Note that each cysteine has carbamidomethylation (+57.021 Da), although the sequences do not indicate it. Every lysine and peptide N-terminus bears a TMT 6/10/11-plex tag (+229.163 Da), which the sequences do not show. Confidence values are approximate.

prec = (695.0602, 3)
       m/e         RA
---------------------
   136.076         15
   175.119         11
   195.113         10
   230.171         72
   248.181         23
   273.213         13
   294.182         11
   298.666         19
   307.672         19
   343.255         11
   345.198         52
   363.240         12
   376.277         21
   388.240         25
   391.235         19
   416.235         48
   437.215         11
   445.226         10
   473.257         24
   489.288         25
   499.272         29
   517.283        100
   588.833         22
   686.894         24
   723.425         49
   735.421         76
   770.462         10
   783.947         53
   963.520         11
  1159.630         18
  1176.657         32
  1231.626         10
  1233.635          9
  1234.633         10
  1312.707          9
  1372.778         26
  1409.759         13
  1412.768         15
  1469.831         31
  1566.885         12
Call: DATPPPVPAERPSYK
Probability correct: 0.99
Mods: only the fixed ones | Formula: C89[13C]8H153N21[15N]2O27 | Theoretical neutral mass: 2082.1515 Da | Matched intensity: 76% | Bonds covered: 8 of 14 | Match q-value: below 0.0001 | Taxon: Mus musculus | Observed mass: 2082.159 Da | Order not shown by the fragments: P6-V7, P8-R11, P12-Y14
Ions assigned: 136.076 imm. Y, 195.113 internal PP, 230.171 cleaved tag, 294.182 internal PPV, 345.198 b1, 376.277 y1, 388.240 a2, 391.235 internal PPPV, 416.235 b2, 489.288 a3, 499.272 b3-H2O, 517.283 b3, 588.833 y8++, 686.894 y10++, 723.425 y4, 735.421 y11++, 783.947 y12++, 1159.630 y8-NH3, 1176.657 y8, 1372.778 y10, 1469.831 y11, 1566.885 y12

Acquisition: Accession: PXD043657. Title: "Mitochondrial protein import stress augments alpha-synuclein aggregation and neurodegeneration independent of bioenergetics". Species of origin: Mus musculus. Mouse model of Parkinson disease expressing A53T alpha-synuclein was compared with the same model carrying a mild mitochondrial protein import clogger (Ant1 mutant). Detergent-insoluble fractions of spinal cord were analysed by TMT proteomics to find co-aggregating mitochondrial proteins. Sample conditions: material: spinal cord, Triton X-100 insoluble fraction; extract: 0.5% Triton X-100 insoluble fraction. The enzyme used for digestion was trypsin. Measured on Orbitrap Fusion Lumos.